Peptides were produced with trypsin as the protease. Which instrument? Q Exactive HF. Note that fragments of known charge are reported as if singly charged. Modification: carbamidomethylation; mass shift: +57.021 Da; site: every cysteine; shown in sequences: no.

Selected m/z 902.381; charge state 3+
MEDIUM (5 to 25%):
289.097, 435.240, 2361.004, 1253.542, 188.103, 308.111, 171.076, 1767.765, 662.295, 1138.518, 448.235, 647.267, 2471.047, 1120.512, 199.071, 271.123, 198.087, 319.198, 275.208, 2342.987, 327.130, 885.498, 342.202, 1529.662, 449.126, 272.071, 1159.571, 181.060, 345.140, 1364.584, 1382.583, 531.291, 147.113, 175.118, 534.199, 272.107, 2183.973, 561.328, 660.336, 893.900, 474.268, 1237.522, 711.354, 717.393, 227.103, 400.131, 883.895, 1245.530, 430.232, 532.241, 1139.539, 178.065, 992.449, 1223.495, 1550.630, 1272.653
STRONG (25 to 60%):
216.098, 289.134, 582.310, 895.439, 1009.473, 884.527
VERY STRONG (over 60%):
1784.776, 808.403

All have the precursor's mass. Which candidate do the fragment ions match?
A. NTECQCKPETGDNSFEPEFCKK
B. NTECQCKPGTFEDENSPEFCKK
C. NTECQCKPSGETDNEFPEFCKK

Select B (NTECQCKPGTFEDENSPEFCKK). Matched b and y ions: 11 for A, 17 for B and 11 for C.

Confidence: 0.99
Fragment matches:
y1: 147.113
y2: 275.208
y3: 435.240
y4: 582.310
y5: 711.354
y6: 808.403
y7: 895.439
y8: 1009.473
y9: 1138.518
y10: 1253.542
y11: 1382.583
y12: 1529.662
y15: 1784.776
y19: 2361.004
y20 2+: 1245.530
b2: 216.098
b3: 345.140
y8-NH3: 992.449
y9-H2O: 1120.512
y11-H2O: 1364.584
y15-NH3: 1767.765
y15-H2O 2+: 883.895
y18-NH3: 2183.973
y19-H2O: 2342.987
b2-H2O: 198.087
b2-NH3: 199.071
b3-H2O: 327.130
a2: 188.103
int. PE: 227.103
int. CQ: 289.097
int. CK: 289.134
int. CQC: 449.126
int. PGTFE: 532.241
int. PEFC: 534.199
int. PGTFED: 647.267
int. PEFCK: 662.295